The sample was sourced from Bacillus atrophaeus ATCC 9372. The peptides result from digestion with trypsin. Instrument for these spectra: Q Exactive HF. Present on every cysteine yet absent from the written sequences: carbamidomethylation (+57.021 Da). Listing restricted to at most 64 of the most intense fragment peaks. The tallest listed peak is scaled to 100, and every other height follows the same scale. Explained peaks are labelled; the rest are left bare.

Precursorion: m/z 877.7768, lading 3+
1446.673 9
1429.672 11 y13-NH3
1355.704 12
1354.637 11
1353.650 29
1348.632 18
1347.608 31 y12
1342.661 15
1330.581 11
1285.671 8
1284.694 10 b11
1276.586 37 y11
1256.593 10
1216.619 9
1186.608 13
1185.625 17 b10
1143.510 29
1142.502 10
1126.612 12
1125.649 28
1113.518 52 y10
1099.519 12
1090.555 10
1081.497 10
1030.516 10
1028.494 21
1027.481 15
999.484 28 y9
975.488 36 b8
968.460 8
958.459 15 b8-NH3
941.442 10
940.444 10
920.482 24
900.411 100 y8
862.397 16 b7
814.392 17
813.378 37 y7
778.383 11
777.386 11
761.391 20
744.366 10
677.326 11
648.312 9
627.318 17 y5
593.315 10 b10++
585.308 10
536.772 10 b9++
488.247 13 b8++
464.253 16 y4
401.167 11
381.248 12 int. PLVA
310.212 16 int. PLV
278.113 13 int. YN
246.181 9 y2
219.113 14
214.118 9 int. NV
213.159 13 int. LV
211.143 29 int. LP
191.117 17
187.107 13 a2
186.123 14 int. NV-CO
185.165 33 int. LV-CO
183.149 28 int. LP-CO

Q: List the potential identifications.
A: DVKNQYNLPLVAYNVSGEYSMVK, confident